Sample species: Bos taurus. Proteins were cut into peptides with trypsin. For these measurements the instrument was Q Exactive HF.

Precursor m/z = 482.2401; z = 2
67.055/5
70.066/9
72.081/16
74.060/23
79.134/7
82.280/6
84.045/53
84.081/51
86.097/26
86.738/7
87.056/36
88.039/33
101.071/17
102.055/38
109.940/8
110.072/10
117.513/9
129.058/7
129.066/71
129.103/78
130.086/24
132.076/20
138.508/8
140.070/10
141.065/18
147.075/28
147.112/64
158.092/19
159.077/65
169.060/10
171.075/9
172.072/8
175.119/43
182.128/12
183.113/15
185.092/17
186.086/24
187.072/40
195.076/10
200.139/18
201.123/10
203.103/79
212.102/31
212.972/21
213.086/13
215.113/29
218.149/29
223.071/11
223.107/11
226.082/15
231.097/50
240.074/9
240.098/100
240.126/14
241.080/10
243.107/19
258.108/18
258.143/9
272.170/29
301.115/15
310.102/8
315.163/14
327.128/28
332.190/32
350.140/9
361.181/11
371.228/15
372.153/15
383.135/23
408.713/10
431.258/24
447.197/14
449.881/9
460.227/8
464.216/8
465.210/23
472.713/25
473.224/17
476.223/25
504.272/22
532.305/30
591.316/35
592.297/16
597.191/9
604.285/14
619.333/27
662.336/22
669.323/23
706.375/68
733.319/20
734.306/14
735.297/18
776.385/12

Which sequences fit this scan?
EQSSTVNAK (very strong)

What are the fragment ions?
72.081 immonium V, 74.060 immonium T, 84.045 immonium E-H2O, 84.081 immonium K-NH3, 87.056 immonium N, 101.071 immonium Q, 102.055 a1, 129.103 y1-H2O, 130.086 y1-NH3, 147.112 y1, 200.139 y2-H2O, 201.123 y2-NH3, 218.149 y2, 240.098 b2-H2O, 241.080 b2-NH3, 258.108 b2, 258.143 y5-NH3^2, 315.163 y3-NH3, 327.128 b3-H2O, 332.190 y3, 408.713 y8-H2O^2, 431.258 y4, 532.305 y5, 619.333 y6, 706.375 y7

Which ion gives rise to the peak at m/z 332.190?
Identity of m/z 332.190: y3 - the last 3 residues (NAK), charge 1+.